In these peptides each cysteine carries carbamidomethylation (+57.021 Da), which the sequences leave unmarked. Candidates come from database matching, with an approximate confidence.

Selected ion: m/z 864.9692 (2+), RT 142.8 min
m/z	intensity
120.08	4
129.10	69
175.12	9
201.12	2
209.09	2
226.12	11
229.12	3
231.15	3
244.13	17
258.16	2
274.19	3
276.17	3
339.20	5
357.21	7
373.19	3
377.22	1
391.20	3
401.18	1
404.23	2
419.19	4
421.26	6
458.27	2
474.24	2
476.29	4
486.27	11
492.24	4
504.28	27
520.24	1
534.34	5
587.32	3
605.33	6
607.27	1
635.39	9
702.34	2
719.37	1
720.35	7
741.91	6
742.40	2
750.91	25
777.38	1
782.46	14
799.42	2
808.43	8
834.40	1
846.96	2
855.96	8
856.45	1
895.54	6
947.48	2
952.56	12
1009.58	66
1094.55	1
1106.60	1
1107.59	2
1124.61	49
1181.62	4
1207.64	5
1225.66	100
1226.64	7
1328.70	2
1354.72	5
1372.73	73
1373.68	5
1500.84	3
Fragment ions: 1225.66 is y11, 1372.73 is y12, 1009.58 is y9, 1124.61 is y10, 504.28 is b4, 750.91 is y13²⁺, 244.13 is DK internal, 782.46 is y6, 952.56 is y8, 486.27 is b4-H2O, 635.39 is y5, 175.12 is y1, 855.96 is prec-H2O²⁺, 808.43 is y14²⁺, 357.21 is b3, 720.35 is b6, 895.54 is y7, 741.91 is y13-H2O²⁺, 421.26 is y3, 605.33 is b5, 339.20 is b3-H2O, 1354.72 is y12-H2O, 534.34 is y4, 1207.64 is y11-H2O, 476.29 is a4, 492.24 is DKFT internal, 120.08 is immonium F, 391.20 is DKF internal, 276.17 is KF internal, 587.32 is b5-H2O, 229.12 is b2, 274.19 is y2, 799.42 is y14-H2O²⁺, 702.34 is b6-H2O, 201.12 is a2, 404.23 is y3-NH3, 742.40 is y13-NH3²⁺, 947.48 is b9, 1107.59 is y10-NH3, 377.22 is KFT internal, 777.38 is b7, 1106.60 is y10-H2O, 719.37 is b13-H2O²⁺, 856.45 is prec-NH3²⁺, 834.40 is b8, 1094.55 is b10
Possible sequences:
  LDKFTDGGLFTLFVR, 99%
Modifications: none
Monoisotopic mass: 1727.9247 Da
Error: -0.5 ppm
Matched intensity: 81%
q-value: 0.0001
From protein: Cytochrome b-c1 complex subunit 2, mitochondrial (QCR2, P07257)
Residues: 276-290
Taxon: Saccharomyces cerevisiae
Observed mass: 1727.924 Da

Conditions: The sample was obtained from Saccharomyces cerevisiae. Sample conditions: material: mitochondria. The proteins underwent trypsin digestion. Recorded on Orbitrap Exploris 480.